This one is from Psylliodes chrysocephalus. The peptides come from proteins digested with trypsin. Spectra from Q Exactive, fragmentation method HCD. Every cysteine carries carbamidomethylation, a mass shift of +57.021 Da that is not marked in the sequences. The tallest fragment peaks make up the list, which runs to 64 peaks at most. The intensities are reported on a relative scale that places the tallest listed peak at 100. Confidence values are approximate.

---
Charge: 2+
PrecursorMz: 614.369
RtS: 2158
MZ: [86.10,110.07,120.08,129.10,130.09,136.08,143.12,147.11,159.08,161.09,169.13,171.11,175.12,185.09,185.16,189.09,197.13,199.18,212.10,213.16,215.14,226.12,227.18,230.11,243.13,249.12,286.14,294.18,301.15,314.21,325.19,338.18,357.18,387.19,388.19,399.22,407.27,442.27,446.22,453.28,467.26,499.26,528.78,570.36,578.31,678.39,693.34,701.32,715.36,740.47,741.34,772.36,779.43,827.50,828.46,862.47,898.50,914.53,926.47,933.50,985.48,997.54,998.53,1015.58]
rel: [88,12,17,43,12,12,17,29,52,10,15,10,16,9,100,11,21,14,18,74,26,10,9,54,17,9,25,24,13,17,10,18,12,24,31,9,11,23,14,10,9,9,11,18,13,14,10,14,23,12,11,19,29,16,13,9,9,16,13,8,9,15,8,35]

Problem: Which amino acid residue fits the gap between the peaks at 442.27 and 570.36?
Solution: Gap 128.09: lysine (K), residue mass 128.09.

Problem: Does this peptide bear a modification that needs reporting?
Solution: No.

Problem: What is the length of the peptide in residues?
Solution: A total of 12 residues.

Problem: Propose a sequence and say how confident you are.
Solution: VLTSSGIKPNIV
Est. probability: 0.99
Competing matches: none in contention

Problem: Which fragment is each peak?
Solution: 86.10 = immonium L/I; 185.16 = a2; 213.16 = b2; 314.21 = b3; 325.19 = internal-PNI; 442.27 = y4; 453.28 = internal-IKPN; 570.36 = y5; 740.47 = y7; 827.50 = y8; 914.53 = y9; 1015.58 = y10

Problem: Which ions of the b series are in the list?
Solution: b2 and b3.

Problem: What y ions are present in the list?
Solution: y4, y5, y7, y8, y9 and y10.

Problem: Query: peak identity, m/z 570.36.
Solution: That peak, m/z 570.36, is y5: the last 5 residues (KPNIV), charge 1+.